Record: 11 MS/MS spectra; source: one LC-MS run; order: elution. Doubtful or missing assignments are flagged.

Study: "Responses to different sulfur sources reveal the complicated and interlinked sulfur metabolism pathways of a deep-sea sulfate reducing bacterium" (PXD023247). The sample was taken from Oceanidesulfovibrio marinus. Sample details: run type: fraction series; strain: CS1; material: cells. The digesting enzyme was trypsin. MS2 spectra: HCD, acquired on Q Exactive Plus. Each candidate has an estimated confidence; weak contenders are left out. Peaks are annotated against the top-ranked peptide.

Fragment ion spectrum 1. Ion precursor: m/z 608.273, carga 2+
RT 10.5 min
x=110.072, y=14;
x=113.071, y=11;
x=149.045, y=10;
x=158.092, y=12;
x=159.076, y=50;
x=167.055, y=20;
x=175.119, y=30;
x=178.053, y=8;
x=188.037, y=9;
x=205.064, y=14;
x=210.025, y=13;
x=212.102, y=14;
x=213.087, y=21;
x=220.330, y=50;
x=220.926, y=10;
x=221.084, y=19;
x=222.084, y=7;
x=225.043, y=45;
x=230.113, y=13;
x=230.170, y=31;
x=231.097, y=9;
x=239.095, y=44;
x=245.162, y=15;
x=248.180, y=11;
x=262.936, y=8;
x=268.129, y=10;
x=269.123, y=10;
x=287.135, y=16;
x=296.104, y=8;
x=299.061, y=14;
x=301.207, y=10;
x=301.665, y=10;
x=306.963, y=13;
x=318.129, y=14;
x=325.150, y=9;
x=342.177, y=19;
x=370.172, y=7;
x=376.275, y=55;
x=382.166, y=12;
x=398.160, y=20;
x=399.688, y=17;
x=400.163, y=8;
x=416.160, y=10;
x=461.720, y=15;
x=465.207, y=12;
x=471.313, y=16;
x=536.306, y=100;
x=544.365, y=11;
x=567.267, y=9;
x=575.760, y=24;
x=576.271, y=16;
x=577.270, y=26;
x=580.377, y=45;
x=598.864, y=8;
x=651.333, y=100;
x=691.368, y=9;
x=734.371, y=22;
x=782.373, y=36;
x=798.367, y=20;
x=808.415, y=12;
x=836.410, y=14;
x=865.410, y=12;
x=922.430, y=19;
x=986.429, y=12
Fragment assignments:
| m/z | ion |
|---|---|
| 651.333 | y3 |
| 536.306 | y2 |
| 376.275 | y1 |
| 159.076 | b2 |
| 230.170 | tag ion |
| 734.371 | y4-CH4SO |
| 798.367 | y4 |
| 922.430 | y6-CH4SO |
| 399.688 | y4^2 |
| 287.135 | b4 |
| 576.271 | prec-CH4SO^2 |
| 212.102 | b3-H2O |
| 230.113 | b3 |
| 865.410 | y5-CH4SO |
| 986.429 | y6 |
| 465.207 | y5^2 |
| 269.123 | b4-H2O |
| 400.163 | b5-H2O |
Ranking:
1. TGAGMM[Oxidation]DC[Carbamidomethyl]K[TMT6plex] (confidence 0.75)
2. TGAGM[Oxidation]MDC[Carbamidomethyl]K[TMT6plex] (confidence 0.20)

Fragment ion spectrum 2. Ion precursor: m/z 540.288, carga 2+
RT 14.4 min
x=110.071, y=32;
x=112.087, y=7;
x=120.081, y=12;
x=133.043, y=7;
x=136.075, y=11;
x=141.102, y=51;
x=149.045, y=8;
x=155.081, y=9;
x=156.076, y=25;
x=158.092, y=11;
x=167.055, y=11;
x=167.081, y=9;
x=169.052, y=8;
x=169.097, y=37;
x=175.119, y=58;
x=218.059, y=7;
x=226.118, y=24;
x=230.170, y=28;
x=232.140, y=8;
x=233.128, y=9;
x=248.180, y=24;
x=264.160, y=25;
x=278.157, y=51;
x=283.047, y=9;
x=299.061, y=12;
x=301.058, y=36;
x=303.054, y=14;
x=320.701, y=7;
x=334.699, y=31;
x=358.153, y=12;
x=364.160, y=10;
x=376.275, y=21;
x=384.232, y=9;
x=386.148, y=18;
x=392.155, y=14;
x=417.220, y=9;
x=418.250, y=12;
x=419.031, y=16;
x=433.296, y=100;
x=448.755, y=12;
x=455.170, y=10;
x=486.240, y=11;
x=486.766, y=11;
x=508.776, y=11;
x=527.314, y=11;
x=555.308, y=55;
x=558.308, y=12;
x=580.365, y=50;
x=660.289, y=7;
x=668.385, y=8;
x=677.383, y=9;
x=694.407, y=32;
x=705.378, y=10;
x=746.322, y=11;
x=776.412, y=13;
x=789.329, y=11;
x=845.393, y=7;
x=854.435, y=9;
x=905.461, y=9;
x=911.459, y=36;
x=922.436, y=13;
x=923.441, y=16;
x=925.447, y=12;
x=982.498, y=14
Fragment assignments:
| m/z | ion |
|---|---|
| 175.119 | y1 |
| 230.170 | tag ion |
| 776.412 | b5 |
| 120.081 | F immonium |
| 558.308 | b3 |
| 158.092 | y1-NH3 |
| 705.378 | b4 |
| 677.383 | a4 |
| 905.461 | b6 |
| 112.087 | R-NH3 immonium |
Ranking:
1. [TMT6plex]-AEQFAER (confidence 0.45)

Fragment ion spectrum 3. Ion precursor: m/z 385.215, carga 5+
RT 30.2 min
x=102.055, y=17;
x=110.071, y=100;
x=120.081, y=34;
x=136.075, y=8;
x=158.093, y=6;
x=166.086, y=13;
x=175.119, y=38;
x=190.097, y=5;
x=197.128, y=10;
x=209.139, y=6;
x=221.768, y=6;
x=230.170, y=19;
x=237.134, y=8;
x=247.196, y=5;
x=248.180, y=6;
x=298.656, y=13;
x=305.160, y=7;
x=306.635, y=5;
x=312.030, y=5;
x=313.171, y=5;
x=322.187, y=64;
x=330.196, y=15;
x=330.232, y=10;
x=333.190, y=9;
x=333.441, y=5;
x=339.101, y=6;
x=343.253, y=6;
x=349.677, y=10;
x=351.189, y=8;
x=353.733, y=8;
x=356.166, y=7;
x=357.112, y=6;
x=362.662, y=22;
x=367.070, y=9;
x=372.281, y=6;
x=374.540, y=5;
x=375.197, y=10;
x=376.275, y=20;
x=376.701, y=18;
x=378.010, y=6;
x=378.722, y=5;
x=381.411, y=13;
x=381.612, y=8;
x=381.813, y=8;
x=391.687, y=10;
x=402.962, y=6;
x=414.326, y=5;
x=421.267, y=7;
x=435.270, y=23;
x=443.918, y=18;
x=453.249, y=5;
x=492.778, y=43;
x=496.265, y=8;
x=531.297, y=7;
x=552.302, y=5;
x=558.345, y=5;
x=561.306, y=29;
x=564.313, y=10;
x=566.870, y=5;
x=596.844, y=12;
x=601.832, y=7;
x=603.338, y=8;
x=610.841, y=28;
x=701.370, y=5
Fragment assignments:
| m/z | ion |
|---|---|
| 110.071 | H immonium |
| 322.187 | y2 |
| 492.778 | b6^2 |
| 175.119 | y1 |
| 120.081 | F immonium |
| 561.306 | b7^2 |
| 610.841 | b8^2 |
| 435.270 | y3 |
| 230.170 | tag ion |
| 102.055 | E immonium |
| 330.196 | b3^2 |
| 381.411 | prec-H2O^5 |
| 564.313 | y4 |
| 381.612 | prec-NH3^5 |
| 381.813 | prec-NH3^5 M+1 |
| 496.265 | b10^3 |
| 351.189 | y5^2 |
| 237.134 | HV internal |
| 305.160 | y2-NH3 |
| 601.832 | b8-H2O^2 |
| 209.139 | HV-CO internal |
| 343.253 | b1 |
| 158.093 | y1-NH3 |
| 701.370 | y5 |
| 313.171 | y7^3 |
| 453.249 | b9^3 |
| 374.540 | b7^3 |
| 552.302 | b7-H2O^2 |
| 378.722 | b4^2 |
Ranking:
1. [TMT6plex]-IC[Carbamidomethyl]RPLDHVHELFR via the M+1 peak (confidence 0.99)

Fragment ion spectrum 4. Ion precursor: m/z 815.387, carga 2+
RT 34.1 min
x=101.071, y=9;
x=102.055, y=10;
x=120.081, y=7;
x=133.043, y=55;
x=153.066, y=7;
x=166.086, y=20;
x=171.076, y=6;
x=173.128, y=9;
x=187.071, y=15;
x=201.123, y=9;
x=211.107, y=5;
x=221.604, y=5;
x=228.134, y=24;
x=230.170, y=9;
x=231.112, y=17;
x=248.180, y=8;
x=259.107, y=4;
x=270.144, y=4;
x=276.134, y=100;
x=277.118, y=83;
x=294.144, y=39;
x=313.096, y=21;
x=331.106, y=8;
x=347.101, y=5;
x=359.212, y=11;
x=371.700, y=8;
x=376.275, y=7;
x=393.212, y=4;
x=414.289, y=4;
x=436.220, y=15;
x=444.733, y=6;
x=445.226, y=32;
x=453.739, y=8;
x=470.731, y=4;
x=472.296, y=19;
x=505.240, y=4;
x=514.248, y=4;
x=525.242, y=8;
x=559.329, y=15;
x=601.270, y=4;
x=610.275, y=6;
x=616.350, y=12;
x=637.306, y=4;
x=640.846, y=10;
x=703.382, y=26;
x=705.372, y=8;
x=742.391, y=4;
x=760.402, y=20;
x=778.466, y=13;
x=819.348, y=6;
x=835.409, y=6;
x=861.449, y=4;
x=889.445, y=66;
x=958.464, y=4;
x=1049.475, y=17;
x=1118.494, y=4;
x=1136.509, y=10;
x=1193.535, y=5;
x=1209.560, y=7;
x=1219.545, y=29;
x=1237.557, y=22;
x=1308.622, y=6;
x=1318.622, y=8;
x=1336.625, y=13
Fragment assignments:
| m/z | ion |
|---|---|
| 276.134 | y2-H2O |
| 277.118 | y2-NH3 |
| 889.445 | b7 |
| 133.043 | C(cam) immonium |
| 294.144 | y2 |
| 1219.545 | b10-H2O |
| 703.382 | b5 |
| 228.134 | VQ internal |
| 1237.557 | b10 |
| 760.402 | b6 |
| 166.086 | y1 |
| 472.296 | b2 |
| 1049.475 | b8 |
| 559.329 | b3 |
| 187.071 | GE internal |
| 1336.625 | b11 |
| 616.350 | b4 |
| 359.212 | b1 |
| 1136.509 | b9 |
| 102.055 | E immonium |
| 173.128 | IS-CO internal |
| 101.071 | Q immonium |
| 201.123 | IS internal |
| 230.170 | tag ion |
| 1318.622 | b11-H2O |
| 120.081 | F immonium |
| 1209.560 | a10 |
| 1308.622 | a11 |
| 347.101 | GEC[Carbamidomethyl] internal |
| 861.449 | a7 |
| 1118.494 | b9-H2O |
| 742.391 | b6-H2O |
| 393.212 | y3 |
Ranking:
1. [TMT6plex]-EISGSGEC[Carbamidomethyl]STVQF (confidence 0.99)

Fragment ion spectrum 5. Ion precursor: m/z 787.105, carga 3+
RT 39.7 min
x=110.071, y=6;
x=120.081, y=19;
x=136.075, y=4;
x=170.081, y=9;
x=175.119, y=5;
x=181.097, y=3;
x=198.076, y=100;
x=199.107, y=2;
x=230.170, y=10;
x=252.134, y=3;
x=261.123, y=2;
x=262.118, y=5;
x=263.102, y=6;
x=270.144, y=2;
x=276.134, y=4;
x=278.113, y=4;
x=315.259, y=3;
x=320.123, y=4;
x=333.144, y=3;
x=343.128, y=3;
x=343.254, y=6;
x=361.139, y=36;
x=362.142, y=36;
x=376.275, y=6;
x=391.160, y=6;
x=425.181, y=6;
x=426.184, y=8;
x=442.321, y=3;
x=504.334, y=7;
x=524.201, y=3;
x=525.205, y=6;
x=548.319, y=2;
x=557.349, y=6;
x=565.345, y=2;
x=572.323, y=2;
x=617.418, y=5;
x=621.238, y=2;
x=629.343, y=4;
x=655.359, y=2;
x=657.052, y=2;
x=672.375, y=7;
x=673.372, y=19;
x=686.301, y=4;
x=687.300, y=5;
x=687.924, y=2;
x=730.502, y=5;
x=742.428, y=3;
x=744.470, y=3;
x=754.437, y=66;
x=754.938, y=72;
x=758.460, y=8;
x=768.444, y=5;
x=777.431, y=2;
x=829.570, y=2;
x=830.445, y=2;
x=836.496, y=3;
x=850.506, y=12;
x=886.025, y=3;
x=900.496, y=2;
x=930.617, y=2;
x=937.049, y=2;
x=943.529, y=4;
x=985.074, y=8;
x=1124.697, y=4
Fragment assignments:
| m/z | ion |
|---|---|
| 120.081 | F immonium |
| 850.506 | y13^2 |
| 230.170 | tag ion |
| 985.074 | y16^2 |
| 504.334 | y2 |
| 376.275 | y1 |
| 110.071 | H immonium |
| 391.160 | b4 |
| 730.502 | y4 |
| 617.418 | y3 |
| 276.134 | b3 |
| 1124.697 | y8 |
| 886.025 | y14^2 |
| 744.470 | y11^2 |
| 829.570 | y5 |
| 930.617 | y6 |
| 687.924 | y10^2 |
Ranking:
1. AGFDPTAPDLHLGHTVLIQK[TMT6plex] (confidence 0.99)

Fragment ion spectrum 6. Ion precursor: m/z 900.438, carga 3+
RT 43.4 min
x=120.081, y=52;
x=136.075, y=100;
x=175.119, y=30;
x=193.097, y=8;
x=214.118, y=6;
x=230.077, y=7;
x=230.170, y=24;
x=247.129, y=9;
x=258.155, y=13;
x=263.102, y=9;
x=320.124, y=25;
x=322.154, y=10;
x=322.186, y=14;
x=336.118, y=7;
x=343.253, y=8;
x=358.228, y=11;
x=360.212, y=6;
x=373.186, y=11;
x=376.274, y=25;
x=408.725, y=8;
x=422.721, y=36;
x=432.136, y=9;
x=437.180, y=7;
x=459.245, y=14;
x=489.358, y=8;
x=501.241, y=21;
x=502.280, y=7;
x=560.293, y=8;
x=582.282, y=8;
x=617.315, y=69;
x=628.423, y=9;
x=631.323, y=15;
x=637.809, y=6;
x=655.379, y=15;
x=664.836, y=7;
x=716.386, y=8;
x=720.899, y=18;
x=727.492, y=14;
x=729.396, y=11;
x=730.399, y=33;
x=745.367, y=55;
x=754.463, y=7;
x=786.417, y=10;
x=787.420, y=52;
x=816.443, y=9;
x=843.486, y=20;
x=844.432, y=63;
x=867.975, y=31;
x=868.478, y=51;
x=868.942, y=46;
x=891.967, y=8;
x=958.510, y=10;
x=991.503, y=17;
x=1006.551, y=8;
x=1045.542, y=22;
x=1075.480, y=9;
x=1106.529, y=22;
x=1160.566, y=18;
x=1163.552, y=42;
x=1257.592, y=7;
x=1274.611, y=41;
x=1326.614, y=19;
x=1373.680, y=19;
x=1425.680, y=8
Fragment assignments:
| m/z | ion |
|---|---|
| 136.075 | Y immonium |
| 617.315 | y5 |
| 844.432 | b6 |
| 745.367 | b5 |
| 120.081 | F immonium |
| 1163.552 | b9 |
| 1274.611 | y11 |
| 730.399 | y6 |
| 175.119 | y1 |
| 320.124 | FDG internal |
| 230.170 | tag ion |
| 1106.529 | b8 |
| 1045.542 | y9 |
| 843.486 | y7 |
| 1373.680 | y12 |
| 1326.614 | b10 |
| 1160.566 | y10 |
| 991.503 | b7 |
| 631.323 | b4 |
| 322.186 | y2 |
| 459.245 | y3 |
| 358.228 | b1 |
| 958.510 | y8 |
| 263.102 | FD internal |
| 432.136 | NDSD internal |
| 816.443 | a6 |
| 560.293 | y4 |
| 1425.680 | b11 |
| 336.118 | DGY internal |
| 1257.592 | y11-NH3 |
| 230.077 | ND internal |
| 502.280 | b3 |
| 214.118 | NV internal |
| 637.809 | y11^2 |
Ranking:
1. [TMT6plex]-QSGENVFDGYVNDSDLIGTHFR (confidence 0.99)

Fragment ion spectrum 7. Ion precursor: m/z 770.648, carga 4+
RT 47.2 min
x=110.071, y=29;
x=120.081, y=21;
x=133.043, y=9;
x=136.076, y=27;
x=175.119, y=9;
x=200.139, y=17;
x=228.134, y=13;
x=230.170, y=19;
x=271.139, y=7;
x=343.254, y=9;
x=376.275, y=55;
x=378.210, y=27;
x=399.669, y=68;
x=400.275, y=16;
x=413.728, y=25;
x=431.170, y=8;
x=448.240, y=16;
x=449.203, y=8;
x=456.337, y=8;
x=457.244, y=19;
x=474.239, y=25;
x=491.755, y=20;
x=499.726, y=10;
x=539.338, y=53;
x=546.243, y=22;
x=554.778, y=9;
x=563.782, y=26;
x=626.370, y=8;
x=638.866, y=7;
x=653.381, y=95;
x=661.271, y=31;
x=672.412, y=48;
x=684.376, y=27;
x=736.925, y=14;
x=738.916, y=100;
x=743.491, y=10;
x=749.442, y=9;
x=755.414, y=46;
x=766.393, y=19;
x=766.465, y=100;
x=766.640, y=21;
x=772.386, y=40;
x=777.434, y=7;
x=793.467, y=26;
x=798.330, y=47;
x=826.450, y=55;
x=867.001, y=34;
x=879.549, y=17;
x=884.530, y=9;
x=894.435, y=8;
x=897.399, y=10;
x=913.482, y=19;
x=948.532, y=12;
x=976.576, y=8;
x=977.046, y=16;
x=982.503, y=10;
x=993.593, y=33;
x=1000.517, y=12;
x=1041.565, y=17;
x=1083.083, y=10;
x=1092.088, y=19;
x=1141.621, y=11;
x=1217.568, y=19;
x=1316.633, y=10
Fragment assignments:
| m/z | ion |
|---|---|
| 399.669 | y6^2 |
| 798.330 | y6 |
| 867.001 | b14^2 |
| 661.271 | y5 |
| 110.071 | H immonium |
| 136.076 | Y immonium |
| 793.467 | b13^2 |
| 546.243 | y4 |
| 766.640 | prec-NH3^4 M+1 |
| 120.081 | F immonium |
| 1092.088 | b18^2 |
| 766.393 | prec-NH3^4 |
| 230.170 | tag ion |
| 1041.565 | b17^2 |
| 400.275 | b2 |
| 977.046 | b16^2 |
| 736.925 | b12^2 |
| 948.532 | b15^2 |
| 1141.621 | b19^2 |
| 897.399 | y7 |
| 499.726 | y8^2 |
| 1083.083 | b18-H2O^2 |
| 133.043 | C(cam) immonium |
| 175.119 | y1 |
| 449.203 | y7^2 |
| 626.370 | b4 |
| 638.866 | b10^2 |
Ranking:
1. [TMT6plex]-GLPELD[Dehydrated]GLNRPVLFYGETVHDNC[Carbamidomethyl]PR (confidence 0.80)

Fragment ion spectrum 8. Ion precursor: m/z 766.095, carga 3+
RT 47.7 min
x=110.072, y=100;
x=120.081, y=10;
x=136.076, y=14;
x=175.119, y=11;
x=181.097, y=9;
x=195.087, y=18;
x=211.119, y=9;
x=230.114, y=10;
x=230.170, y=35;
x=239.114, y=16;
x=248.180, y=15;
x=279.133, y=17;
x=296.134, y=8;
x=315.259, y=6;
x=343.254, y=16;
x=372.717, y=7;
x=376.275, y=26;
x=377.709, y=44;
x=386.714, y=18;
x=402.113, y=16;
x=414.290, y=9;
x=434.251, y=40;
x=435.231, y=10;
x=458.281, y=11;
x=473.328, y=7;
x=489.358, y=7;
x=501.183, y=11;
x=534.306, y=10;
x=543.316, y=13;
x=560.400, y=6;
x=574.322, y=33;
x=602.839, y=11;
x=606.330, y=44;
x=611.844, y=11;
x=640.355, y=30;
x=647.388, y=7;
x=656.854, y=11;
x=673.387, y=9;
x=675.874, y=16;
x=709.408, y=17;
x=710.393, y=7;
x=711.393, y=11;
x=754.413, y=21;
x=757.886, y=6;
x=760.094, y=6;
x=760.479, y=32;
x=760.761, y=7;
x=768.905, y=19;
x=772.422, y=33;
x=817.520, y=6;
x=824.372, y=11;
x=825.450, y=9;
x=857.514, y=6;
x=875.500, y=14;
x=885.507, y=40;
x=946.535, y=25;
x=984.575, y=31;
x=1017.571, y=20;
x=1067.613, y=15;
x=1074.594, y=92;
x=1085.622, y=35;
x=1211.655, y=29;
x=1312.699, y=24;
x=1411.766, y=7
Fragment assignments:
| m/z | ion |
|---|---|
| 110.072 | H immonium |
| 1074.594 | y10 |
| 606.330 | y11^2 |
| 885.507 | b6 |
| 230.170 | tag ion |
| 1085.622 | b8 |
| 574.322 | b3 |
| 772.422 | b5 |
| 984.575 | b7 |
| 640.355 | b10^2 |
| 1211.655 | y11 |
| 946.535 | y8 |
| 1312.699 | y12 |
| 754.413 | b5-H2O |
| 1017.571 | y9 |
| 768.905 | b13^2 |
| 195.087 | HG internal |
| 279.133 | y2 |
| 675.874 | b11^2 |
| 239.114 | TH internal |
| 343.254 | b1 |
| 1067.613 | b8-H2O |
| 875.500 | y7 |
| 136.076 | Y immonium |
| 602.839 | b9-H2O^2 |
| 711.393 | b12^2 |
| 611.844 | b9^2 |
| 656.854 | y12^2 |
| 435.231 | y3 |
| 534.306 | y4 |
| 414.290 | b2 |
| 211.119 | TH-CO internal |
| 825.450 | b14^2 |
| 296.134 | THG internal |
| 647.388 | y5 |
| 1411.766 | y13 |
| 315.259 | a1 |
| 760.094 | prec-H2O^3 |
| 857.514 | a6 |
Ranking:
1. [TMT6plex]-IAC[Carbamidomethyl]PTLVTHGAADLLVRPY (confidence 0.99)

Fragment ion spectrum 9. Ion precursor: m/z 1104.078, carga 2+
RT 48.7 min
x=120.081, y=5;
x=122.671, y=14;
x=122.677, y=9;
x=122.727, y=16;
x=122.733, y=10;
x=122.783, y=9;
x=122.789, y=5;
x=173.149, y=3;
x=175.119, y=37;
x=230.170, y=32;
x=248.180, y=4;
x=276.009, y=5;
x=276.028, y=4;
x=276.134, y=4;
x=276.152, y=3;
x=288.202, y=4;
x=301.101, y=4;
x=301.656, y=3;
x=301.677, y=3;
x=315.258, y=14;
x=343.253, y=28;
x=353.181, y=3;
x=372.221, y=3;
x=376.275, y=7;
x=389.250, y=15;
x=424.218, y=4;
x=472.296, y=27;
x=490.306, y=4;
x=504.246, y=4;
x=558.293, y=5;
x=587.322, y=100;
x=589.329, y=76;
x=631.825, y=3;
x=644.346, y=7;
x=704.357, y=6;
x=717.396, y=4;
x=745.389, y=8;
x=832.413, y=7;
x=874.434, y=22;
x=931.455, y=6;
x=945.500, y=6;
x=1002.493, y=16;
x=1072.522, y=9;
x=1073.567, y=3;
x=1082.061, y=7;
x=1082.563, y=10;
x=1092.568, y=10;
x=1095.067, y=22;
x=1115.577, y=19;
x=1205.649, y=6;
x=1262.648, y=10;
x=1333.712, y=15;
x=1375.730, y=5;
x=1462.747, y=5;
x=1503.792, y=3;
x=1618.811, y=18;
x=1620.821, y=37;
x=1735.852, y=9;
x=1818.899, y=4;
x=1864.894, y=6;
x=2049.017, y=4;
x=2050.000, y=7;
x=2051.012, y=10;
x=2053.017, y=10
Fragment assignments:
| m/z | ion |
|---|---|
| 587.322 | b3 |
| 589.329 | y5 |
| 175.119 | y1 |
| 1620.821 | y15 |
| 230.170 | tag ion |
| 343.253 | b1 |
| 472.296 | b2 |
| 1095.067 | prec-H2O^2 |
| 874.434 | b6 |
| 1115.577 | b9 |
| 1618.811 | b13 |
| 1002.493 | b8 |
| 1333.712 | y12 |
| 389.250 | y3 |
| 315.258 | a1 |
| 1092.568 | y9 |
| 1262.648 | b10 |
| 1735.852 | y16 |
| 745.389 | b5 |
| 832.413 | y7 |
| 644.346 | b4 |
| 1864.894 | y17 |
| 704.357 | y6 |
| 945.500 | y8 |
| 931.455 | b7 |
| 1205.649 | y10 |
| 1462.747 | y13 |
| 1375.730 | b11 |
| 120.081 | F immonium |
| 1818.899 | b15 |
| 717.396 | a5 |
| 288.202 | y2 |
| 504.246 | FLQN[Deamidated] internal |
| 1503.792 | b12 |
| 372.221 | y3-NH3 |
Ranking:
1. [TMT6plex]-LEDGTEGAIFLQN[Deamidated]AETIR (confidence 0.99)

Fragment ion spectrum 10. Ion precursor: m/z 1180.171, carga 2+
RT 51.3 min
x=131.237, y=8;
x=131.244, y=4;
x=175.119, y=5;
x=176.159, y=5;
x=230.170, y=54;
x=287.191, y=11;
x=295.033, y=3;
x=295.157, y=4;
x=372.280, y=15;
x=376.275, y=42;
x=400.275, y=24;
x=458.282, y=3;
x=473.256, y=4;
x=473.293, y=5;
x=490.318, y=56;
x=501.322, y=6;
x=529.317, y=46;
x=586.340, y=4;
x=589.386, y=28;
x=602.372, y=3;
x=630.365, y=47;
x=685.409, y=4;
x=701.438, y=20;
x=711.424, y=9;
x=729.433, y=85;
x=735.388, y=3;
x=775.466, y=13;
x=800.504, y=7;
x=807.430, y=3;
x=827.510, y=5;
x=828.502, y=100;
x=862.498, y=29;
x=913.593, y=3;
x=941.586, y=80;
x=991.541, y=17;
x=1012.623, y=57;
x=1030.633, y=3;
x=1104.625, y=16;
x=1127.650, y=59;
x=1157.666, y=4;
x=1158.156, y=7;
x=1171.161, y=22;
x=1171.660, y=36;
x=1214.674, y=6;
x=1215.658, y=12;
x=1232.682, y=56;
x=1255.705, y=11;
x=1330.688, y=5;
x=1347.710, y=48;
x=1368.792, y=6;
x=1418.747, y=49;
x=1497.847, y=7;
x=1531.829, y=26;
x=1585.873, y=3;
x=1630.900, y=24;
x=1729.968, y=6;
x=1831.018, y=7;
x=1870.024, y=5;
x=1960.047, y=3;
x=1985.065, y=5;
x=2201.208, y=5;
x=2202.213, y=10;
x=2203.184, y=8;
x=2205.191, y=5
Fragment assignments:
| m/z | ion |
|---|---|
| 828.502 | b6 |
| 729.433 | b5 |
| 941.586 | b7 |
| 1127.650 | b9 |
| 1012.623 | b8 |
| 1232.682 | y8 |
| 490.318 | y2 |
| 230.170 | tag ion |
| 1418.747 | y10 |
| 1347.710 | y9 |
| 630.365 | b4 |
| 529.317 | b3 |
| 376.275 | y1 |
| 1171.660 | prec-NH3^2 |
| 862.498 | y5 |
| 589.386 | y3 |
| 1531.829 | y11 |
| 400.275 | b2 |
| 1630.900 | y12 |
| 1171.161 | prec-H2O^2 |
| 701.438 | a5 |
| 991.541 | y6 |
| 1104.625 | y7 |
| 372.280 | a2 |
| 775.466 | y4 |
| 1215.658 | y8-NH3 |
| 287.191 | b1 |
| 1255.705 | b10 |
| 711.424 | b5-H2O |
| 1831.018 | y14 |
| 1497.847 | b12 |
| 800.504 | a6 |
| 501.322 | a3 |
| 1214.674 | y8-H2O |
| 1368.792 | b11 |
| 1729.968 | y13 |
| 473.293 | y2-NH3 |
| 1870.024 | b15 |
| 1330.688 | y9-NH3 |
| 602.372 | a4 |
| 1960.047 | y15 |
| 913.593 | a7 |
Ranking:
1. [TMT6plex]-GIETVVIAN[Deamidated]QIESWVNK[TMT6plex] (confidence 0.99)

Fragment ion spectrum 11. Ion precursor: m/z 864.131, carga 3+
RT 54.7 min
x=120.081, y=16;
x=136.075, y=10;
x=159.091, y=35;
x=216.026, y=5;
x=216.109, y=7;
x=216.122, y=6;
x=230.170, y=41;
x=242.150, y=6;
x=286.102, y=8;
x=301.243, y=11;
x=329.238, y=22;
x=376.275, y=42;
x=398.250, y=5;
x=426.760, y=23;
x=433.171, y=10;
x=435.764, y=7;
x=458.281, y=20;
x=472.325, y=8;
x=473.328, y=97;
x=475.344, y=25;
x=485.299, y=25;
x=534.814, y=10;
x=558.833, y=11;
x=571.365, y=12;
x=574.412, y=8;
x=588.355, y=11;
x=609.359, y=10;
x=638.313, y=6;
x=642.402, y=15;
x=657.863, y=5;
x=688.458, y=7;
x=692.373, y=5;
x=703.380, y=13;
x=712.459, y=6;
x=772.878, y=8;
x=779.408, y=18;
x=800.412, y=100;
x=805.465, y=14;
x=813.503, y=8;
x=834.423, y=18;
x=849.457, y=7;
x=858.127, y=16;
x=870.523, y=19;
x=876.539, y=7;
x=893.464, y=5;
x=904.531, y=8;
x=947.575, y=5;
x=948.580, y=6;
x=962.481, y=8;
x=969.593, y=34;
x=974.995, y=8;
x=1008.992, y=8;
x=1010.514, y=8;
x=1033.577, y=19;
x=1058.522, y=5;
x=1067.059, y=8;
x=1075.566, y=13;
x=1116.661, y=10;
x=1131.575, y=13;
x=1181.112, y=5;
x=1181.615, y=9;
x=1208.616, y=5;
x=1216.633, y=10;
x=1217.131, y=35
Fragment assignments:
| m/z | ion |
|---|---|
| 376.275 | y1 |
| 230.170 | tag ion |
| 159.091 | W immonium |
| 475.344 | y2 |
| 329.238 | b1 |
| 458.281 | b2 |
| 1033.577 | b7 |
| 779.408 | y12^2 |
| 858.127 | prec-H2O^3 |
| 642.402 | b4 |
| 805.465 | b5 |
| 1131.575 | y18^2 |
| 571.365 | b3 |
| 301.243 | a1 |
| 136.075 | Y immonium |
| 904.531 | b6 |
| 1067.059 | y17^2 |
| 1010.514 | y16^2 |
| 574.412 | y3 |
| 974.995 | y15^2 |
| 876.539 | y6 |
| 688.458 | y4 |
| 948.580 | y7 M+1 |
| 947.575 | y7 |
| 893.464 | y14^2 |
Ranking:
1. [TMT6plex]-VELAYVEWSSEVASTNVVK[TMT6plex] with a sodium ion in place of a proton (+21.982 Da); the site is not settled (confidence 0.90)